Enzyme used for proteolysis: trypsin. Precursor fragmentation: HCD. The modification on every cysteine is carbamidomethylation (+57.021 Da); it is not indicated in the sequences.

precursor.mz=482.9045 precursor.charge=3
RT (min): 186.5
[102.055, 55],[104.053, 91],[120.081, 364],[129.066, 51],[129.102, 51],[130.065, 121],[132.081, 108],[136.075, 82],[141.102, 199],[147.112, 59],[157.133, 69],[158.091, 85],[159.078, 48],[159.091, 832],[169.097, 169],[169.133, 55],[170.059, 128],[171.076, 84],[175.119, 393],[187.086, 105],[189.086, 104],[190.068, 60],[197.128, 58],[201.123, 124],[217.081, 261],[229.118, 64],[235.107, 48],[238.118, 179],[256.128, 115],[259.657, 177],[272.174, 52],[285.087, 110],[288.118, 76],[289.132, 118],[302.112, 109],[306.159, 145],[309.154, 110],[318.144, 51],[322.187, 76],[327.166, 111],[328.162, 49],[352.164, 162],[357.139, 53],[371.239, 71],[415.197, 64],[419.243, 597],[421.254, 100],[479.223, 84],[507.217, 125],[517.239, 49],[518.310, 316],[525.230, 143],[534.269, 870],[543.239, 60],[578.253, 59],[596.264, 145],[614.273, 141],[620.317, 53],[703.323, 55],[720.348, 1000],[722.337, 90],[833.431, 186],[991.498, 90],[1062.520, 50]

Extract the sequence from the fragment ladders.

The precursor's neutral mass is 1445.692 Da, given m/z 482.9045 and charge 3+.

Beginning at water plus a proton (19.018), read the y ions from the C-terminus:
y1 175.119: +156.101 = R
y2 306.159: +131.040 = M
y3 419.243: +113.084 = L/I
y4 534.269: +115.026 = D
y5 720.348: +186.079 = W
y6 833.431: +113.083 = L/I
y8 991.498: +158.067 = a gap, perhaps A + S, or G + T
From the final y ion to the whole peptide (MH+): 455.20 = unidentified residues

The b series is read from the N-terminus and starts from a proton (1.007):
b2 217.081: +216.074 = a gap, perhaps D + T, or E + S
b3 288.118: +71.037 = A
b? 543.239: +255.121 = unidentified residues
b? 614.273: +71.034 = A

Given the precursor mass, the b ion at 288.118 and the y ion at 991.498 break bonds that are 168.09 apart: a gap, perhaps A + P
Given the precursor mass, the b ion at 543.239 and the y ion at 991.498 break bonds that are 87.03 apart: S

Reading, N- to C-terminus: (216.074 Da)A(168.09 Da)SALWDLMR (unresolved stretches are given as masses). Any L could be I.

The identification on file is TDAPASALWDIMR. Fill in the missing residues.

216.074 = TD (calculated 216.075)
168.09 = PA (calculated 168.090)
Calculated mass 1445.697 Da; observed 1445.692 Da.

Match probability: 0.99
Peak identities:
720.348 → y5
534.269 → y4
159.091 → imm(W)
419.243 → y3
175.119 → y1
217.081 → b2
141.102 → int. AP-CO
833.431 → y6
238.118 → int. PAS-H2O
169.097 → int. AP
352.164 → y5-NH3++
306.159 → y2
596.264 → b7-H2O
525.230 → b6-H2O
614.273 → b7
201.123 → int. DI-CO
289.132 → y2-NH3
256.128 → int. PAS
327.166 → int. APAS
302.112 → int. WD
189.086 → a2
104.053 → imm(M)
991.498 → y8
158.091 → y1-NH3
288.118 → b3
229.118 → int. DI
415.197 → int. LWD
543.239 → b6
703.323 → y5-NH3
517.239 → y4-NH3
159.078 → int. AS